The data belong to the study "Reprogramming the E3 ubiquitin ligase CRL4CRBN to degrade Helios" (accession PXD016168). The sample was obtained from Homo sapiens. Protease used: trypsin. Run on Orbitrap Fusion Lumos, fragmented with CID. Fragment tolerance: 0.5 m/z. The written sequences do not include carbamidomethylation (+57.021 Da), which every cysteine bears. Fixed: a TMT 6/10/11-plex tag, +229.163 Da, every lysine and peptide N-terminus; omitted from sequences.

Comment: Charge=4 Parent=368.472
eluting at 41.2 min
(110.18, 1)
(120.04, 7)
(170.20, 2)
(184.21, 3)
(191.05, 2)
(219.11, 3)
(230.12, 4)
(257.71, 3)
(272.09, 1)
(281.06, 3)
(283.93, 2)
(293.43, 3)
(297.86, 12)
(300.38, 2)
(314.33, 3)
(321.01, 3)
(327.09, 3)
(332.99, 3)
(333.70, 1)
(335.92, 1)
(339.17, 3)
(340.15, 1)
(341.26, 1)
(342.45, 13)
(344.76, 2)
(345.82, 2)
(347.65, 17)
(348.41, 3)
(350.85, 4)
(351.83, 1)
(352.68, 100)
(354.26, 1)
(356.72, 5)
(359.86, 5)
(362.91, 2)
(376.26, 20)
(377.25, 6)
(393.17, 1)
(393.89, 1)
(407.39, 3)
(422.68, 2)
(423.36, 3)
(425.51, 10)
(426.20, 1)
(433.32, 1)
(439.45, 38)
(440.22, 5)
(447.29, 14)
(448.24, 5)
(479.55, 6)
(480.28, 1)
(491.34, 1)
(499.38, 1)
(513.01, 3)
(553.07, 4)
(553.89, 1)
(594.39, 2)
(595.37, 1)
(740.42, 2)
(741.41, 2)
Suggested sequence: HM[Oxidation]ILHFAK
Reliability: 99%
Mods: oxidation on M2 | Calculated mass: 1469.8583 Da | Explained intensity: 38% | Bond coverage: 7 of 7 | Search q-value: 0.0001 | Source protein: 6-phosphofructo-2-kinase/fructose-2,6-bisphosphatase 3 (PFKFB3, Q16875) | Protein's organism: Homo sapiens
Fragment matches: b(5)²⁺ = 439.45 | y(1) = 376.26 | y(2) = 447.29 | b(6)³⁺ = 342.45 | y(3)²⁺ = 297.86 | imm F = 120.04 | y(1) iso1 = 377.25 | y(6)²⁺ = 479.55 | y(2) iso1 = 448.24 | y(7)²⁺ = 553.07 | a(1) = 339.17 | b(6)²⁺ = 513.01 | y(5)²⁺ = 422.68 | b(4) = 740.42